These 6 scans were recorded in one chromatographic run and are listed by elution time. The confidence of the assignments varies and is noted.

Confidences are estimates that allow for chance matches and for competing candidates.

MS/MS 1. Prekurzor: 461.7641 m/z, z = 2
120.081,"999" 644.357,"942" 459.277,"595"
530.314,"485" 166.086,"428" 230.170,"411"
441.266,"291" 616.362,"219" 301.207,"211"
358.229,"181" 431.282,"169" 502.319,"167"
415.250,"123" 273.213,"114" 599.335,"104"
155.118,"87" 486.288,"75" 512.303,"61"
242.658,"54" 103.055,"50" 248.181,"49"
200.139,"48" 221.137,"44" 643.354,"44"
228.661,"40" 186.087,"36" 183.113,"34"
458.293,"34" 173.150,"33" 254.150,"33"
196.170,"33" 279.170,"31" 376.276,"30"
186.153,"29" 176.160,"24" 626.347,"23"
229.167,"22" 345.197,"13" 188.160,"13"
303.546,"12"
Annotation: 166.086 [y1]; 279.170 [y2]; 301.207 [b1]; 358.229 [b2]; 459.277 [b3]; 530.314 [b4]; 644.357 [b5]; 441.266 [b3-H2O]; 512.303 [b4-H2O]; 626.347 [b5-H2O]; 273.213 [a1]; 431.282 [a3]; 502.319 [a4]; 616.362 [a5]; 186.087 [internal-AN]; 120.081 [imm(F)]; 230.170 [cleaved tag]
Proposed sequence: (tmt)-AGTANIF 0.99
Elemental formula: C39[13C]4H68N9[15N]O12

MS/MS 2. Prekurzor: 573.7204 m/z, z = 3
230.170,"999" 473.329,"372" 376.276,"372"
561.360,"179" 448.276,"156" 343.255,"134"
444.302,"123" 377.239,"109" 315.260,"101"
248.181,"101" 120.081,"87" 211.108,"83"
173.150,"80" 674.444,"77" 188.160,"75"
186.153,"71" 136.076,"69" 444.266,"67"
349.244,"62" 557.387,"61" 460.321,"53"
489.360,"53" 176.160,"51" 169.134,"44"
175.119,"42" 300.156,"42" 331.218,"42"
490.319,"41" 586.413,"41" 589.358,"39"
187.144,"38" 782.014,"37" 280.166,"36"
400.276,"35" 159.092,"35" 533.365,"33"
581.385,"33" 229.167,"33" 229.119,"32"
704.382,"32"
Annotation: 376.276 [y1]; 460.321 [y4++]; 581.385 [y6++]; 343.255 [b1]; 444.302 [b2]; 557.387 [b3]; 315.260 [a1]; 230.170 [cleaved tag]
Proposed sequence: (tmt)-LTIIESVK(tmt)K(tmt) selected as M+1 0.98
Elemental formula: C71[13C]12H147N14[15N]3O20

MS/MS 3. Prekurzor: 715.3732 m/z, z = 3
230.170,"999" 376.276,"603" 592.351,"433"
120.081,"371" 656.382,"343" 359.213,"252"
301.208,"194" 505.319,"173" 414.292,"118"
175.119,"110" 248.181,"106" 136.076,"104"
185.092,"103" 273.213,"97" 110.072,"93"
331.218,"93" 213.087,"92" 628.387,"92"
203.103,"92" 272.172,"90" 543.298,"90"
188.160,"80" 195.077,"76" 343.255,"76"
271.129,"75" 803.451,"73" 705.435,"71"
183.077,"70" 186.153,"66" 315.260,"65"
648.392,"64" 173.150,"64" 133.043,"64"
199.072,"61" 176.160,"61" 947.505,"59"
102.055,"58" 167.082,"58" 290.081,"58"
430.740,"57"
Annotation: 376.276 [y1]; 505.319 [y2]; 592.351 [y3]; 705.435 [y4]; 359.213 [b1]; 543.298 [b3]; 656.382 [b4]; 803.451 [b5]; 947.505 [b7]; 331.218 [a1]; 628.387 [a4]; 167.082 [internal-PS-H2O]; 185.092 [internal-PS]; 203.103 [internal-TT]; 290.081 [internal-C(cam)E]; 102.055 [imm(E)]; 120.081 [imm(F)]; 133.043 [imm(C(cam))]; 230.170 [cleaved tag]
Proposed sequence: (tmt)-EPSLFGSC(cam)ETTLSEK(tmt) selected as M+1 0.99
Elemental formula: C87[13C]8H153N19[15N]2O32S
Protein: Glycoside hydrolase family 2 catalytic domain-containing protein (EMIHUDRAFT_466725, R1FTN0)
Position in protein: 473-487

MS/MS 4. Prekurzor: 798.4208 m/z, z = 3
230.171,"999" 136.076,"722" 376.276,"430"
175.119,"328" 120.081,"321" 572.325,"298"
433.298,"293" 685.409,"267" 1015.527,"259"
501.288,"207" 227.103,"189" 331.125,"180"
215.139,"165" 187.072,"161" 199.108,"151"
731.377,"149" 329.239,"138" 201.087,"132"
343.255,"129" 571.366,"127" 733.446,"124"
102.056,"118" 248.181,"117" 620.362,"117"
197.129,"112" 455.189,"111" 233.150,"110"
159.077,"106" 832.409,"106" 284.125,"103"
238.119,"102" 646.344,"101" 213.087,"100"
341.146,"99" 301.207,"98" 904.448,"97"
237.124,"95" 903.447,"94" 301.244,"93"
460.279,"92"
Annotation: 175.119 [y1]; 1015.527 [y19++]; 460.279 [b2]; 646.344 [b4]; 832.409 [b6]; 903.447 [b7]; 284.125 [internal-PEG]; 102.056 [imm(E)]; 136.076 [imm(Y)]; 230.171 [cleaved tag]; 904.448 [b7 13C]
Proposed sequence: (tmt)-MVADGEAITYLEPEGLVTPR selected as M+3 0.45

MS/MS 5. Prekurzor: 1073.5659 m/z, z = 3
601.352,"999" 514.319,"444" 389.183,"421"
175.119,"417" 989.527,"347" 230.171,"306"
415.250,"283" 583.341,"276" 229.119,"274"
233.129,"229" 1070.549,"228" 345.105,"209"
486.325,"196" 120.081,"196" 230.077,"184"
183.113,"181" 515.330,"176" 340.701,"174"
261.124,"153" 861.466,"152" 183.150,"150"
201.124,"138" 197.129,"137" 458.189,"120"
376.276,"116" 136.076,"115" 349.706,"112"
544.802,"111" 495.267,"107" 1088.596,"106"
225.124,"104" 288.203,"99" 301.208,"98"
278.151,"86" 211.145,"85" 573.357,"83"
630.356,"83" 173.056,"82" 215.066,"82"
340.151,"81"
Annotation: 175.119 [y1]; 288.203 [y2]; 515.330 [y4]; 630.356 [y5]; 1070.549 [y9]; 301.208 [b1]; 415.250 [b3]; 514.319 [b4]; 601.352 [b5]; 861.466 [b7]; 989.527 [b8]; 1088.596 [b9]; 583.341 [b5-H2O]; 486.325 [a4]; 573.357 [a5]; 173.056 [internal-DG]; 183.150 [internal-PL-CO]; 197.129 [internal-VP]; 201.124 [internal-VE-CO]; 211.145 [internal-PL]; 229.119 [internal-VE]; 230.077 [internal-DGG]; 233.129 [internal-PY-CO]; 261.124 [internal-PY]; 345.105 [internal-DGGD]; 389.183 [internal-PYQ]; 458.189 [internal-DDQV]; 120.081 [imm(F)]; 136.076 [imm(Y)]; 230.171 [cleaved tag]
Proposed sequence: (tmt)-AGGVSPYQVELDGGDLIFVPLDDDQVIR selected as M+2 0.90
Elemental formula: C141[13C]4H227N34[15N]O47
Protein: CobW C-terminal domain-containing protein (EMIHUDRAFT_417487, R1G0B7)
Position in protein: 318-345

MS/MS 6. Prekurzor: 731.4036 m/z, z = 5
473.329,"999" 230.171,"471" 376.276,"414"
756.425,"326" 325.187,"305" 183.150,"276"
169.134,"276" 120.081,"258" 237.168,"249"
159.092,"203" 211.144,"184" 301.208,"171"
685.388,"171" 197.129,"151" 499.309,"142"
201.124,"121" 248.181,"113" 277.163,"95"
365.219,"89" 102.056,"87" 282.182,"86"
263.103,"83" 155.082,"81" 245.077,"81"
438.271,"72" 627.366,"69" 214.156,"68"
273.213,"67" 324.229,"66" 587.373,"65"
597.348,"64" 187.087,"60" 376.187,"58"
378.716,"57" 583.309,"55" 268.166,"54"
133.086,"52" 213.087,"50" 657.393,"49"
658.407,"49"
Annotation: 376.276 [y1]; 473.329 [y2]; 237.168 [y2++]; 587.373 [y3]; 658.407 [y4]; 301.208 [b1]; 499.309 [b3]; 685.388 [b4]; 756.425 [b5]; 273.213 [a1]; 657.393 [a4]; 169.134 [internal-PV-CO]; 183.150 [internal-LP-CO]; 197.129 [internal-PV]; 211.144 [internal-LP]; 245.077 [internal-DE]; 263.103 [internal-FD]; 268.166 [internal-APV]; 282.182 [internal-PLA]; 324.229 [internal-LPL]; 325.187 [internal-PVQ]; 376.187 [internal-LFD]; 438.271 [internal-PVQL]; 583.309 [internal-PLATEA]; 102.056 [imm(E)]; 120.081 [imm(F)]; 159.092 [imm(W)]; 230.171 [cleaved tag]
Proposed sequence: (tmt)-APTWAPVQLPLATEAPILFDIEFDEANPK(tmt) selected as M+1 0.90
Elemental formula: C166[13C]8H265N35[15N]2O48

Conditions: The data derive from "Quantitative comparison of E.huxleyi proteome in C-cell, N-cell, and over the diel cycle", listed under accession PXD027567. Sampled organism(s): Emiliania huxleyi. Protease used: trypsin. Run on Q Exactive HF, fragmented with HCD.